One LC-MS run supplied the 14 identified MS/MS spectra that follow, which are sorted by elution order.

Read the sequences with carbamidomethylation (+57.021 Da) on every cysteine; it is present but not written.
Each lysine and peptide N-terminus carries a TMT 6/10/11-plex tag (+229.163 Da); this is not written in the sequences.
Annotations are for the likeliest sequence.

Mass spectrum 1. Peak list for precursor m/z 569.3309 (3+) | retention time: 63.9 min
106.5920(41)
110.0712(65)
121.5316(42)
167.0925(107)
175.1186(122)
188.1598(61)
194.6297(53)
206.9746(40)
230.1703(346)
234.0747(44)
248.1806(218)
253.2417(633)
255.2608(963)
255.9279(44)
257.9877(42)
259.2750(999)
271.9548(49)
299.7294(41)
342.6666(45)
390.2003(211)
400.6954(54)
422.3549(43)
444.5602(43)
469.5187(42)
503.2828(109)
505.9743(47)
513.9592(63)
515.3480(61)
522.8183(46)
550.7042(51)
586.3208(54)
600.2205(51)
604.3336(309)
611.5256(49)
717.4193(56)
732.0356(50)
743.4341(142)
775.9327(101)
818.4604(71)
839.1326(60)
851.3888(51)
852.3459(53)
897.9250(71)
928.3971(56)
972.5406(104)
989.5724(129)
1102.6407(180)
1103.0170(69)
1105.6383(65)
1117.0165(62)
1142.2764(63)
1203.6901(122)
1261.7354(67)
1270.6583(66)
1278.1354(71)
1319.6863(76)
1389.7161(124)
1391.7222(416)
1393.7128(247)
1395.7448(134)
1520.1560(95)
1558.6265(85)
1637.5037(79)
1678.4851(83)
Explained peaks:
175.1186 y1+ +R
989.5724 y6+
1102.6407 y7+ +I
1203.6901 y8+ +T
390.2003 b1+ +C
503.2828 b2+ +I
604.3336 b3+ +T
717.4193 b4+ +I
818.4604 b5+ +T
515.3480 y2-NH3+
743.4341 y4-NH3+
972.5406 y6-NH3+
586.3208 b3-H2O+
230.1703 tag ion
Proposed peptide: CITITQNNKR
ID confidence: very strong, 99%
Could also be: none in contention
Explained intensity: 24%
Bonds covered: 6 of 9
Stretches of unproven order: Q6-K9

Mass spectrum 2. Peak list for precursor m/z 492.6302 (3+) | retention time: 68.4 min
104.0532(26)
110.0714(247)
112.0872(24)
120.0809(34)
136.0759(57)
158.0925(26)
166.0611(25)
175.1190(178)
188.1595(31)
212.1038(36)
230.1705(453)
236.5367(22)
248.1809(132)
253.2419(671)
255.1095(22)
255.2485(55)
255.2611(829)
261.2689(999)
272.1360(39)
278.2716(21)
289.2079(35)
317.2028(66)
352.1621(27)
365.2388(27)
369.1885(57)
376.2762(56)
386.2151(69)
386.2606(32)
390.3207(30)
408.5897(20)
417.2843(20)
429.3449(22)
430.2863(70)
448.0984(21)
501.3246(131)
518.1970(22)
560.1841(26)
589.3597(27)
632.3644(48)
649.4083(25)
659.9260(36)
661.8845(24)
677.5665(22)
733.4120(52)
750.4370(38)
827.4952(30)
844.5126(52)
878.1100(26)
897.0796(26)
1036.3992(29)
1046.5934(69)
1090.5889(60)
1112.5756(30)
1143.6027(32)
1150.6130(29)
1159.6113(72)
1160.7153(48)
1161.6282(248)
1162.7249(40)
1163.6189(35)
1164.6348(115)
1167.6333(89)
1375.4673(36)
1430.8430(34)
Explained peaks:
175.1190 y1+ +R
386.2151 y3+ +PN
844.5126 y5+ +TK
1046.5934 y7+ +AM
317.2028 b1+ +S
430.2863 b2+ +L
501.3246 b3+ +A
632.3644 b4+ +M
733.4120 b5+ +T
158.0925 y1-NH3+
272.1360 y2-NH3+
369.1885 y3-NH3+
827.4952 y5-NH3+
289.2079 a1+
104.0532 M immonium
112.0872 R-NH3 immonium
230.1705 tag ion
Proposed peptide: SLAMTKPNR
ID confidence: very strong, 99%
Could also be: none in contention
Explained intensity: 24%
Bonds covered: 7 of 8
Stretches of unproven order: P7-N8

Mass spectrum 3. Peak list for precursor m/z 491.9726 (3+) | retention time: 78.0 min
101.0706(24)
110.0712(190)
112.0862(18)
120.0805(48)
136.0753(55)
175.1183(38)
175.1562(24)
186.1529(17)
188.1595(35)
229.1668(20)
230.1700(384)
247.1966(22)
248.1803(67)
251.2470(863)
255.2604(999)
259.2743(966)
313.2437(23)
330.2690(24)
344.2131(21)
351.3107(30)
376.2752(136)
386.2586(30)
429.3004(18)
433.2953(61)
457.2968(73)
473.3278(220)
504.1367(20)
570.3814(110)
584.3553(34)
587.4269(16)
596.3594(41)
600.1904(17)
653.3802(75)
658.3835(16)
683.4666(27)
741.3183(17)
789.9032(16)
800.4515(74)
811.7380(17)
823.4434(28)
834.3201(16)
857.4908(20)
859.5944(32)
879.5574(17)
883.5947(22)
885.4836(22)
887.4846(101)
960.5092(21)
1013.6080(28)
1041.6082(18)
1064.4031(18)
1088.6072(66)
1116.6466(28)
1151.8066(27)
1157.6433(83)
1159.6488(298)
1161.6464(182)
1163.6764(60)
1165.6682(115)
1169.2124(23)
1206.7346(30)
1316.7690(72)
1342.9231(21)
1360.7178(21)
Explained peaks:
376.2752 y1+ +K
433.2953 y2+ +G
596.3594 y3+ +Y
653.3802 y4+ +G
800.4515 y5+ +F
887.4846 y6+ +S
587.4269 b1+ +K
1041.6082 b5+
120.0805 F immonium
136.0753 Y immonium
230.1700 tag ion
Proposed peptide: KSFGYGK
ID confidence: strong, 90%
Could also be: none in contention
Explained intensity: 16%
Bonds covered: 6 of 6
Stretches of unproven order: none

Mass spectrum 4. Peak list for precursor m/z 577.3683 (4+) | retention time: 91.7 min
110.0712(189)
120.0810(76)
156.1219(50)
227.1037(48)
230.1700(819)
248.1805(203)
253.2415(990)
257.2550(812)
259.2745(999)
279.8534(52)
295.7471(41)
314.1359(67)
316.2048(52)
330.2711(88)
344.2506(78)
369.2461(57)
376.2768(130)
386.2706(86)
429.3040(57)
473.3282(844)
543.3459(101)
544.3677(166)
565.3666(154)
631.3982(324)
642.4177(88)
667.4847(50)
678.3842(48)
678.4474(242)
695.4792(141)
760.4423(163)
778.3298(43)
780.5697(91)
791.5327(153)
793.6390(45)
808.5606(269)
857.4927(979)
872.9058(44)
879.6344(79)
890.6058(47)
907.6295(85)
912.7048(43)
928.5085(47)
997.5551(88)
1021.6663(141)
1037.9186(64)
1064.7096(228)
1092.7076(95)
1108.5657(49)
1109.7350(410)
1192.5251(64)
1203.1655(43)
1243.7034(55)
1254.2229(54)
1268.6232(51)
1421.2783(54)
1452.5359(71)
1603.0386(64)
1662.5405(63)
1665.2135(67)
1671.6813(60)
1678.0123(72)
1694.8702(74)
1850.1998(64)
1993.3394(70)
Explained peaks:
376.2768 y1+ +K
473.3282 y2+ +P
544.3677 y3+ +A
631.3982 y4+ +S
316.2048 y4++
760.4423 y5+ +E
857.4927 y6+ +P
386.2706 b1+ +R
695.4792 b4+ +PVL
808.5606 b5+ +L
907.6295 b6+ +V
1021.6663 b7+ +N
1092.7076 b8+ +A
565.3666 b3-NH3+
678.4474 b4-NH3+
791.5327 b5-NH3+
890.6058 b6-NH3+
667.4847 a4+
780.5697 a5+
879.6344 a6+
1064.7096 a8+
314.1359 internal PES
543.3459 internal NAK
642.4177 internal VNAK
230.1700 tag ion
Proposed peptide: RPVLLVNAKPESAPK
ID confidence: very strong, 99%
Could also be: none in contention
Explained intensity: 50%
Bonds covered: 12 of 14
Stretches of unproven order: P2-L4

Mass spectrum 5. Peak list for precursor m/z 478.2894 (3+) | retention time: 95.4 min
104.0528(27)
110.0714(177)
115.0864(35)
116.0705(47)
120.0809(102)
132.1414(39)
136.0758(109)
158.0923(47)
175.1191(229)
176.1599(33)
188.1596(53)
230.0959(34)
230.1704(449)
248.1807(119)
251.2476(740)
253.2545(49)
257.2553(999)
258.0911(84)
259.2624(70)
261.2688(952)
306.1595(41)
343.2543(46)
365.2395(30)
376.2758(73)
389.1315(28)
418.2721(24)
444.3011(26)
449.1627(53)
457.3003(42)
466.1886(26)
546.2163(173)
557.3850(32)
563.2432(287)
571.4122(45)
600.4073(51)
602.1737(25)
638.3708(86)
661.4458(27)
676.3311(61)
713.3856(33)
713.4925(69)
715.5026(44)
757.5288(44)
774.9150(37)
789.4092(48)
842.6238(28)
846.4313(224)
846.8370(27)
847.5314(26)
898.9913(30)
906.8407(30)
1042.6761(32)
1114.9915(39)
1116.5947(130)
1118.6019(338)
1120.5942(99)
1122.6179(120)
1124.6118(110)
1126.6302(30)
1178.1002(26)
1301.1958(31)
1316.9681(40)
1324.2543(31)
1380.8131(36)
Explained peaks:
175.1191 y1+ +R
306.1595 y2+ +M
466.1886 y3+ +C
563.2432 y4+ +P
676.3311 y5+ +I
789.4092 y6+ +L
846.4313 y7+ +G
757.5288 b3+ +KGL
158.0923 y1-NH3+
449.1627 y3-NH3+
546.2163 y4-NH3+
104.0528 M immonium
230.1704 tag ion
Proposed peptide: KGLIPCMR
ID confidence: very strong, 99%
Could also be: none in contention
Explained intensity: 23%
Bonds covered: 7 of 7
Stretches of unproven order: none

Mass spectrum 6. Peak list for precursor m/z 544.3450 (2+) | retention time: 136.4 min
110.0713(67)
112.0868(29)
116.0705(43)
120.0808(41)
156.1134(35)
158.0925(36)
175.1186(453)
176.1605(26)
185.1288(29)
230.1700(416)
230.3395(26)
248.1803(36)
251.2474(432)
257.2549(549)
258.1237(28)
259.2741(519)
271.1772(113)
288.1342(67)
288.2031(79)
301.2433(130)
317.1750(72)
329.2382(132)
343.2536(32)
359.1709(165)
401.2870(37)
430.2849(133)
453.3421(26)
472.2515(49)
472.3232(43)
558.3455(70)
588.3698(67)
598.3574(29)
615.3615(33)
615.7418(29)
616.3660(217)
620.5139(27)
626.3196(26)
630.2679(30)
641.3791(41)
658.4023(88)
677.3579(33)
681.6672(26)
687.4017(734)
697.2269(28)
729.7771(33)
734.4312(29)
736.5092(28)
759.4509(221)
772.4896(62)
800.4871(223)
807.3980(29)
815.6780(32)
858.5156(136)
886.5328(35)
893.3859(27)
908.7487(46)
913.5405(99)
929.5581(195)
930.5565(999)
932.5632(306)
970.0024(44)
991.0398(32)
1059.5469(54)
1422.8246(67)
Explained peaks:
175.1186 y1+ +R
288.2031 y2+ +I
401.2870 y3+ +I
472.3232 y4+ +A
658.4023 y5+ +W
759.4509 y6+ +T
329.2382 b1+ +V
430.2849 b2+ +T
616.3660 b3+ +W
687.4017 b4+ +A
800.4871 b5+ +I
158.0925 y1-NH3+
271.1772 y2-NH3+
641.3791 y5-NH3+
598.3574 b3-H2O+
301.2433 a1+
588.3698 a3+
772.4896 a5+
359.1709 internal TWA
472.2515 internal TWAI
112.0868 R-NH3 immonium
230.1700 tag ion
Proposed peptide: VTWAIIR
ID confidence: very strong, 99%
Could also be: none in contention
Explained intensity: 44%
Bonds covered: 6 of 6
Stretches of unproven order: none

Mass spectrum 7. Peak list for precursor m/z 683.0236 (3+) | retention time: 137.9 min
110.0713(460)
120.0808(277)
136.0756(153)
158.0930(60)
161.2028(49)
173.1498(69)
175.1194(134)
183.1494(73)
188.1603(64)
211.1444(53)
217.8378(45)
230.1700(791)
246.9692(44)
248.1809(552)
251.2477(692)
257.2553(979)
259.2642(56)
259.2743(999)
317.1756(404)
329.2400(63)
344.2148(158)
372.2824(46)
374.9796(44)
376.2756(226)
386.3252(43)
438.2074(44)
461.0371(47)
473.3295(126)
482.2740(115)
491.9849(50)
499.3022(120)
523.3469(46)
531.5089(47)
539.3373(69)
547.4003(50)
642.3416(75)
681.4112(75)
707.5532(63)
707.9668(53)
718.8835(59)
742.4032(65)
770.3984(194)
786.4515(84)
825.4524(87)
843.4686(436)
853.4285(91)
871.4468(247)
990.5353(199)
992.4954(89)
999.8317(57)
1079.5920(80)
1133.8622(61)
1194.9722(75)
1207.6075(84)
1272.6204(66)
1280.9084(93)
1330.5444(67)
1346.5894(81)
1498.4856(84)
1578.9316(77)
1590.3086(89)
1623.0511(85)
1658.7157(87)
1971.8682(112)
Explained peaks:
175.1194 y1+ +R
499.3022 y4+ +PLN
786.4515 y7+ +STV
843.4686 y8+ +G
990.5353 y9+ +F
344.2148 b1+ +N
642.3416 b4+ +PNS
770.3984 b5+ +Q
871.4468 b6+ +T
158.0930 y1-NH3+
482.2740 y4-NH3+
681.4112 y6-H2O+
825.4524 y8-H2O+
853.4285 b6-H2O+
742.4032 a5+
120.0808 F immonium
230.1700 tag ion
Proposed peptide: NPNSQTWFGSTVPLNR
ID confidence: very strong, 99%
Could also be: none in contention
Explained intensity: 31%
Bonds covered: 9 of 15
Stretches of unproven order: P2-S4, S10-V12, P13-N15

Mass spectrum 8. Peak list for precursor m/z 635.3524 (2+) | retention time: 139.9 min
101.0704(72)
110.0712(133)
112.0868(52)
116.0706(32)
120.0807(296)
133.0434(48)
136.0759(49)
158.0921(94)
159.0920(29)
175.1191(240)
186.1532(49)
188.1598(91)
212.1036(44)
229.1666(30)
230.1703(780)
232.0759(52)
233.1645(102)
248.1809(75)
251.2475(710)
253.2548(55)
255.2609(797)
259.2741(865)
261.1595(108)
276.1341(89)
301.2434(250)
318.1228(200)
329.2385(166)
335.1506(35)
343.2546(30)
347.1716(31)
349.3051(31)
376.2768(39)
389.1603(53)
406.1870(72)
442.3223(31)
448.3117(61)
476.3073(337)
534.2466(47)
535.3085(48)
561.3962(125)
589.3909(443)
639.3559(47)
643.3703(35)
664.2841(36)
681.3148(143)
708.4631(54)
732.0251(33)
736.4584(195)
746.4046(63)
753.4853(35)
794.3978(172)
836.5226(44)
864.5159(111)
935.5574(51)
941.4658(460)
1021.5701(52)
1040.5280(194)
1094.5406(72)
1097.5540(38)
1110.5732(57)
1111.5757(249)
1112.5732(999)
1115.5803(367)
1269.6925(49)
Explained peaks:
175.1191 y1+ +R
335.1506 y2+ +C
406.1870 y3+ +A
534.2466 y4+ +Q
681.3148 y5+ +F
794.3978 y6+ +I
941.4658 y7+ +F
329.2385 b1+ +V
476.3073 b2+ +F
589.3909 b3+ +I
736.4584 b4+ +F
864.5159 b5+ +Q
935.5574 b6+ +A
158.0921 y1-NH3+
318.1228 y2-NH3+
389.1603 y3-NH3+
664.2841 y5-NH3+
301.2434 a1+
448.3117 a2+
561.3962 a3+
708.4631 a4+
836.5226 a5+
1269.6925 p+
347.1716 internal FQA
101.0704 Q immonium
112.0868 R-NH3 immonium
120.0807 F immonium
133.0434 C(cam) immonium
230.1703 tag ion
Proposed peptide: VFIFQACR
ID confidence: very strong, 99%
Could also be: none in contention
Explained intensity: 45%
Bonds covered: 7 of 7
Stretches of unproven order: none

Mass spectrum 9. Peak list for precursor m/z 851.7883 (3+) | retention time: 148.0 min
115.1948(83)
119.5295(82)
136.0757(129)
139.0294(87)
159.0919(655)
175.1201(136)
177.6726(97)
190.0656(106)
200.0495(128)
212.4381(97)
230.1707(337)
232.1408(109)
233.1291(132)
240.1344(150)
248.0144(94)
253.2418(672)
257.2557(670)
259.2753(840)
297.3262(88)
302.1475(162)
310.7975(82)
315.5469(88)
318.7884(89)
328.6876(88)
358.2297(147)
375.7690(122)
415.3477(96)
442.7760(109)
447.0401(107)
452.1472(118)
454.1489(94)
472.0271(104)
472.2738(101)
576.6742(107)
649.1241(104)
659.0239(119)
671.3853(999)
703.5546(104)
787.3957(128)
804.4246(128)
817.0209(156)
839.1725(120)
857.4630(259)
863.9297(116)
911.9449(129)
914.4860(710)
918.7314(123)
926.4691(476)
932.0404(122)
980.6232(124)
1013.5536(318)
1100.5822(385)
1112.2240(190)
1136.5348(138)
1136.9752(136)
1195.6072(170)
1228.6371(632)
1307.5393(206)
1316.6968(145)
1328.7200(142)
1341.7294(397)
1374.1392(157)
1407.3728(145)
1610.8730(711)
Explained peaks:
175.1201 y1+ +R
232.1408 y2+ +G
671.3853 y7+
857.4630 y8+ +W
914.4860 y9+ +G
1013.5536 y10+ +V
1100.5822 y11+ +S
1228.6371 y12+ +Q
1341.7294 y13+ +I
1610.8730 y16+ +PTA
358.2297 b1+ +Q
472.2738 b2+ +N
787.3957 b4+ +WE
302.1475 y3-NH3+
926.4691 b5-NH3+
1195.6072 b8-NH3+
240.1344 internal PAA
159.0919 W immonium
230.1707 tag ion
Proposed peptide: QNWERPTAIQSVGWPAALSGR
ID confidence: very strong, 99%
Could also be: none in contention
Explained intensity: 50%
Bonds covered: 13 of 20
Stretches of unproven order: W3-E4, P6-A8, P15-S19

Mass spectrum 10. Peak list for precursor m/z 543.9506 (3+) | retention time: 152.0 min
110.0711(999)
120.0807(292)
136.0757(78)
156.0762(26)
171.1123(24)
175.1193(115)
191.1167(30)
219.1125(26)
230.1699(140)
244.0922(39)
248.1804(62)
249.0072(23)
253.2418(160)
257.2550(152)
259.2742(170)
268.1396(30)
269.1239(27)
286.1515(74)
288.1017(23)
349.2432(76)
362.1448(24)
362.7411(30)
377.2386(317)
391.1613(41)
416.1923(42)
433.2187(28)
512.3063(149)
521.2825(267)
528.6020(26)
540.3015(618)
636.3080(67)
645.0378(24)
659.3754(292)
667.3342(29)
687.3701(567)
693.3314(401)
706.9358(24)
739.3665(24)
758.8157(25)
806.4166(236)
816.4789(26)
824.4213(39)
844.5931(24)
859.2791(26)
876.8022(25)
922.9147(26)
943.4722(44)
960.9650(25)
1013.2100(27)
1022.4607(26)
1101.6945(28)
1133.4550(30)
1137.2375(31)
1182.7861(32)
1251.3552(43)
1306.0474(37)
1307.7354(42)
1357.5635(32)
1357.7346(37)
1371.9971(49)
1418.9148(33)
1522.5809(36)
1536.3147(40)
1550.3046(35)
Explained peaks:
175.1193 y1+ +R
521.2825 y4+ +AFQ
636.3080 y5+ +D
693.3314 y6+ +G
806.4166 y7+ +L
943.4722 y8+ +H
377.2386 b1+ +F
540.3015 b2+ +Y
687.3701 b3+ +F
824.4213 b4+ +H
286.1515 y2-NH3+
433.2187 y3-NH3+
349.2432 a1+
512.3063 a2+
659.3754 a3+
171.1123 internal LG
191.1167 internal AF-CO
219.1125 internal AF
244.0922 internal GDA
391.1613 internal GDAF
110.0711 H immonium
120.0807 F immonium
136.0757 Y immonium
230.1699 tag ion
Proposed peptide: FYFHLGDAFQR
ID confidence: very strong, 99%
Could also be: none in contention
Explained intensity: 75%
Bonds covered: 8 of 10
Stretches of unproven order: A8-Q10

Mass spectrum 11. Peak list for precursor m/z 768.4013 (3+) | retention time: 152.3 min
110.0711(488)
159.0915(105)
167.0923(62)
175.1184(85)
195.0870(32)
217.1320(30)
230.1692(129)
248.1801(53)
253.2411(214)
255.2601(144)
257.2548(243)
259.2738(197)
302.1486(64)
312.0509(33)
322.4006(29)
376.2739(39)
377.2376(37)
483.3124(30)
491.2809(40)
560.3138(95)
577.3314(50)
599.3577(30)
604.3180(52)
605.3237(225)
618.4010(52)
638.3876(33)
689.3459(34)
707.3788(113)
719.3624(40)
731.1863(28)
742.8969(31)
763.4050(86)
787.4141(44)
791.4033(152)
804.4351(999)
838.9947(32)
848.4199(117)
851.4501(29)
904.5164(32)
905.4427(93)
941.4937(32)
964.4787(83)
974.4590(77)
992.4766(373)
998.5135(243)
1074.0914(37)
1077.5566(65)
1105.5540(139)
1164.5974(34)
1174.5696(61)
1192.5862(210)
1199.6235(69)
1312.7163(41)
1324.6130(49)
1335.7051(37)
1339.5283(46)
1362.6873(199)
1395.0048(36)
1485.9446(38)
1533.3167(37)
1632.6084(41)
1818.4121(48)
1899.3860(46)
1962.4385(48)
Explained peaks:
175.1184 y1+ +R
560.3138 y6+
707.3788 y7+ +F
804.4351 y8+ +P
941.4937 y9+ +H
998.5135 y10+ +G
377.2376 b1+ +F
491.2809 b2+ +N
605.3237 b3+ +N
791.4033 b4+ +W
848.4199 b5+ +G
905.4427 b6+ +G
992.4766 b7+ +S
1105.5540 b8+ +L
1192.5862 b9+ +S
1362.6873 b11+ +IG
787.4141 y8-NH3+
974.4590 b7-H2O+
1174.5696 b9-H2O+
577.3314 a3+
763.4050 a4+
964.4787 a7+
1164.5974 a9+
167.0923 internal GH-CO
195.0870 internal GH
302.1486 internal PFG
110.0711 H immonium
159.0915 W immonium
230.1692 tag ion
Proposed peptide: FNNWGGSLSIGHPFGATGVR
ID confidence: very strong, 99%
Could also be: none in contention
Explained intensity: 69%
Bonds covered: 15 of 19
Stretches of unproven order: G15-V19

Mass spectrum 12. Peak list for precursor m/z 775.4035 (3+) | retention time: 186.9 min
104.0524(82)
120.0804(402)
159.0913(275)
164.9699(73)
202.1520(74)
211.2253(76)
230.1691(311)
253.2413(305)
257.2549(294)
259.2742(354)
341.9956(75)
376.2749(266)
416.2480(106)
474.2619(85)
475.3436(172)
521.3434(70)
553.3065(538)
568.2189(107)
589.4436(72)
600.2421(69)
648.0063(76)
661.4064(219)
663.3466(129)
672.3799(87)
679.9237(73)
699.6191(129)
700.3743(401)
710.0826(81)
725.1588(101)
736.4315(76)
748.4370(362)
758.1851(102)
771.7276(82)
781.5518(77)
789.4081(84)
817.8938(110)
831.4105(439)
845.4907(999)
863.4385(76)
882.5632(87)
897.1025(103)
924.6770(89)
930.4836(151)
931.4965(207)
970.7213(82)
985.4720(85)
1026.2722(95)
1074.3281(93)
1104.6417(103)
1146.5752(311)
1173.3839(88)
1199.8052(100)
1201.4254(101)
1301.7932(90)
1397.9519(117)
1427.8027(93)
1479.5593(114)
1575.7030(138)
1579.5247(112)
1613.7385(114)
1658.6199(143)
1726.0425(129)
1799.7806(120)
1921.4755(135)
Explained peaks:
376.2749 y1+ +K
475.3436 y2+ +V
661.4064 y4+ +GE
748.4370 y5+ +S
845.4907 y6+ +P
416.2480 b1+ +W
553.3065 b2+ +H
700.3743 b3+ +F
831.4105 b4+ +M
930.4836 b5+ +V
1146.5752 b7-H2O+
672.3799 a3+
104.0524 M immonium
120.0804 F immonium
159.0913 W immonium
230.1691 tag ion
Proposed peptide: WHFMVFSWEPSGEVK
ID confidence: very strong, 99%
Could also be: none in contention
Explained intensity: 49%
Bonds covered: 10 of 14
Stretches of unproven order: F6-E9, G12-E13

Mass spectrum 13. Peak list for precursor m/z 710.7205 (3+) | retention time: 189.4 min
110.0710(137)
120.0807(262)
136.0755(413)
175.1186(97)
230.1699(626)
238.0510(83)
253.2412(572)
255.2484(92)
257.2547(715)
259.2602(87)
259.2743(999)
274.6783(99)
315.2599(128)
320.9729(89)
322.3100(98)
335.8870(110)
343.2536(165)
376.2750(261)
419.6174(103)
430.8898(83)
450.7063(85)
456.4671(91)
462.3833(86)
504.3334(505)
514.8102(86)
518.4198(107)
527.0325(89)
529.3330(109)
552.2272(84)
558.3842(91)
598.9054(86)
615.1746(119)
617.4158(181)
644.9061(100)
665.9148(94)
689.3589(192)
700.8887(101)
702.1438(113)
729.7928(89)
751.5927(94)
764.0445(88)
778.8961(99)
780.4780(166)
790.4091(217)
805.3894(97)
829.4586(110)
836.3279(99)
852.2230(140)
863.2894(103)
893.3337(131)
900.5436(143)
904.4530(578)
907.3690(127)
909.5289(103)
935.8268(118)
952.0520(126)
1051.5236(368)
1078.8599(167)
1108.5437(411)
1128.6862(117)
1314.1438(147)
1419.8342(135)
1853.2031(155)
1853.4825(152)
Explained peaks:
376.2750 y1+ +K
504.3334 y2+ +Q
617.4158 y3+ +I
780.4780 y4+ +Y
909.5289 y5+ +E
343.2536 b1+ +I
529.3330 b2+ +W
689.3589 b3+ +C
790.4091 b4+ +T
904.4530 b5+ +N
1051.5236 b6+ +F
1108.5437 b7+ +G
315.2599 a1+
120.0807 F immonium
136.0755 Y immonium
230.1699 tag ion
Proposed peptide: IWCTNFGIEYIQK
ID confidence: very strong, 99%
Could also be: none in contention
Explained intensity: 40%
Bonds covered: 12 of 12
Stretches of unproven order: none

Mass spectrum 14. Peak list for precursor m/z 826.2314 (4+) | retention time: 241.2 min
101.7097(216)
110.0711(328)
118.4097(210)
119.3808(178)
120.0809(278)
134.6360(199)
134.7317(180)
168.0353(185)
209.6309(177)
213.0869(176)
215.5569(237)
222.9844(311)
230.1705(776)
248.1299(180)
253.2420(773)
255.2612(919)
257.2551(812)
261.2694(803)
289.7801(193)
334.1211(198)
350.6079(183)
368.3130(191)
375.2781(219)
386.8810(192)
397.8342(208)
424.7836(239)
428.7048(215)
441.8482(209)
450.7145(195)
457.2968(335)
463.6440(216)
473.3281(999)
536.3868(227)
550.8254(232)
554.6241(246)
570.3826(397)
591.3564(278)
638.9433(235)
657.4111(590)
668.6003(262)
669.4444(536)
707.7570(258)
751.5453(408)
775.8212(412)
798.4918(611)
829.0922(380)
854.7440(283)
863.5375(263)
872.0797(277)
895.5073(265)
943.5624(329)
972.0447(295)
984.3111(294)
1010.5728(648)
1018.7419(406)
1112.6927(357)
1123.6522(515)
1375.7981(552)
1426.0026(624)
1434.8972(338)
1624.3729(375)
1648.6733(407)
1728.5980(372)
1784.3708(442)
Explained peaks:
473.3281 y2+ +PK
657.4111 y4+ +PS
457.2968 b2+ +NL
570.3826 b3+ +L
669.4444 b4+ +V
798.4918 b5+ +E
1010.5728 b7+ +PD
1123.6522 b8+ +L
120.0809 F immonium
230.1705 tag ion
Proposed peptide: NLLVEPDLIVDKFYNLVNSPSPK
ID confidence: strong, 90%
Could also be: none in contention
Explained intensity: 25%
Bonds covered: 8 of 22
Stretches of unproven order: N1-L2, P6-D7, I9-S19, P20-S21, P22-K23

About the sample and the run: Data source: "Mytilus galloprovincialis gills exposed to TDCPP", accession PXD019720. The biological material was derived from Mytilus galloprovincialis. Experimental condition: run type: fraction series; material: gills; mixed conditions: control, solvent control (acetone) and TDCPP 10 µg/L at 7 and 28 days; extract: high pH reversed-phase peptide fraction; fraction: fraction 8. Proteolysis was carried out with trypsin. Which instrument? LTQ Orbitrap Elite.